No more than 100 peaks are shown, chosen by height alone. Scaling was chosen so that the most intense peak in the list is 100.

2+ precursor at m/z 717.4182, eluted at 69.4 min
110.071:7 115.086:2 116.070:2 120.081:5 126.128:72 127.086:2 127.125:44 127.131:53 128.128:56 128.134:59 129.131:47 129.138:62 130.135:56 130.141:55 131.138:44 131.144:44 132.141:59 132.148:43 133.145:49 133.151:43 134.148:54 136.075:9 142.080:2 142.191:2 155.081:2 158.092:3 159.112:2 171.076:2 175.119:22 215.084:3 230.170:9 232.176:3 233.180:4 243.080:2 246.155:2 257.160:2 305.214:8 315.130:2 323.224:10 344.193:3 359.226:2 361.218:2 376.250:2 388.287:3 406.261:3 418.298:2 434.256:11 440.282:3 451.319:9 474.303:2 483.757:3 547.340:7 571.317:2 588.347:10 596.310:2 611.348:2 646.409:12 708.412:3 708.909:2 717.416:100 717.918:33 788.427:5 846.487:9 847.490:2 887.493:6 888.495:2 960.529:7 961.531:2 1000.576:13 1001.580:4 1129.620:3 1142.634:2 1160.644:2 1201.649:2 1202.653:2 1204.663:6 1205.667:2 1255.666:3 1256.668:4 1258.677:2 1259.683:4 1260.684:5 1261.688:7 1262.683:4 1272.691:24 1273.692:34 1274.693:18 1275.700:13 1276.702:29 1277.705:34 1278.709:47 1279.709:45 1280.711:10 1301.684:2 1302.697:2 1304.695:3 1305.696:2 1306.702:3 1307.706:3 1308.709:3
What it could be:
  [TMTpro]-ELVAENLSVR (confident)
Elemental formula: C56[13C]7H109N15[15N]2O20
Theoretical neutral mass: 1432.8210 Da
Precursor error: +0.6 ppm
Backbone bonds with an ion: 8 of 9
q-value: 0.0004
From protein: Cdc42-interacting protein 4 (TRIP10, Q15642)
Residues: 88-97
Observed mass: 1432.822 Da
Residues whose order the peaks leave open: A4-E5
Matched peaks:
| m/z | ion |
|---|---|
| 175.12 | y1 |
| 361.22 | y3 |
| 474.30 | y4 |
| 588.35 | y5 |
| 788.43 | y7 |
| 887.49 | y8 |
| 1000.58 | y9 |
| 434.26 | b1 |
| 547.34 | b2 |
| 646.41 | b3 |
| 846.49 | b5 |
| 960.53 | b6 |
| 1160.64 | b8 |
| 158.09 | y1-NH3 |
| 257.16 | y2-NH3 |
| 344.19 | y3-NH3 |
| 571.32 | y5-NH3 |
| 1142.63 | b8-H2O |
| 406.26 | a1 |
| 708.41 | precursor-H2O++ |
| 717.42 | precursor++ |
| 315.13 | internal AEN |
| 305.21 | intact tag |
| 126.13 | reporter ion |
| 127.13 | reporter ion |
| 127.13 | reporter ion |
| 128.13 | reporter ion |
| 128.13 | reporter ion |
| 129.13 | reporter ion |
| 129.14 | reporter ion |
| 130.14 | reporter ion |
| 130.14 | reporter ion |
| 131.14 | reporter ion |
| 131.14 | reporter ion |
| 132.14 | reporter ion |
| 132.15 | reporter ion |
| 133.15 | reporter ion |
| 133.15 | reporter ion |
| 134.15 | reporter ion |
| 708.91 | precursor-H2O++ 13C |
| 717.92 | precursor++ 13C |
| 847.49 | b5 13C |
| 888.50 | y8 13C |
| 961.53 | b6 13C |
| 1001.58 | y9 13C |

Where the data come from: Species sampled: Homo sapiens. Proteins were cut into peptides with trypsin. Fragmentation by HCD; spectra measured on Orbitrap Exploris 480.